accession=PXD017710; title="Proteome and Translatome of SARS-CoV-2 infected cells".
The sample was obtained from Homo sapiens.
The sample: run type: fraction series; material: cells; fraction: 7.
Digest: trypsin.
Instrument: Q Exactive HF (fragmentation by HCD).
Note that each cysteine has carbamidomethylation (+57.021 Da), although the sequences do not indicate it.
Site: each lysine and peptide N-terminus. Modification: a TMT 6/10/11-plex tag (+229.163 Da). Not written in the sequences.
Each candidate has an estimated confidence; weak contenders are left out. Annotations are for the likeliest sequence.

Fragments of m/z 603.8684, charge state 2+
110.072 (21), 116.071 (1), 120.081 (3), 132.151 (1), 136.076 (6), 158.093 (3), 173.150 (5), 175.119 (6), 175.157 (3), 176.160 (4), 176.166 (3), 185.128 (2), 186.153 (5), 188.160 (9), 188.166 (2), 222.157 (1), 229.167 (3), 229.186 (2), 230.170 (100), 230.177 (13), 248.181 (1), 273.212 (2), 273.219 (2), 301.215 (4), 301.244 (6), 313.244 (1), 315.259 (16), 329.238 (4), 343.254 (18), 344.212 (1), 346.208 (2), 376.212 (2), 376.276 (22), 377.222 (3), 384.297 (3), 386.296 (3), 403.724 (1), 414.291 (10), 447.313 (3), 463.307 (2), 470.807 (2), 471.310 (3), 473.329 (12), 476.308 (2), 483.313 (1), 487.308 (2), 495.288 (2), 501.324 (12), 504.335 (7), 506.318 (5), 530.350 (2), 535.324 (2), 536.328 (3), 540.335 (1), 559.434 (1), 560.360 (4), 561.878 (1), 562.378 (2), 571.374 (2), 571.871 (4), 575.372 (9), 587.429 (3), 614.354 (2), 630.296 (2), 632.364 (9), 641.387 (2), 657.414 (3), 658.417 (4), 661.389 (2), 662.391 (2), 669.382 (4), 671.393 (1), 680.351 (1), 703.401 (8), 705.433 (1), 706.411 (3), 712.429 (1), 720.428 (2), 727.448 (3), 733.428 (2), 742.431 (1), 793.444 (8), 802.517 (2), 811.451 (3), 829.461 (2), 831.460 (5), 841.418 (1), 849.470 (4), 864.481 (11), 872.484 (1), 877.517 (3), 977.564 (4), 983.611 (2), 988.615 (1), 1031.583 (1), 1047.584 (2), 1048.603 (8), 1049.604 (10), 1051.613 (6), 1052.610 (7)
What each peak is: [(376.28, "y1+ +K"), (504.34, "y2+ +Q"), (575.37, "y3+ +A"), (706.41, "y4+ +M"), (793.44, "y5+ +S"), (864.48, "y6+ +A"), (343.25, "b1+ +L"), (414.29, "b2+ +A"), (501.32, "b3+ +S"), (632.36, "b4+ +M"), (703.40, "b5+ +A"), (831.46, "b6+ +Q"), (487.31, "y2-NH3+"), (483.31, "b3-H2O+"), (614.35, "b4-H2O+"), (315.26, "a1+"), (386.30, "a2+"), (473.33, "a3+"), (230.17, "whole tag")]
Proposed peptide: LASMAQK
Chance of being right: 99%
Precursor mass error: +1.2 ppm
Explained intensity: 50%
Bonds covered: 6 of 6
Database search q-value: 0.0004
Residues whose order the peaks leave open: none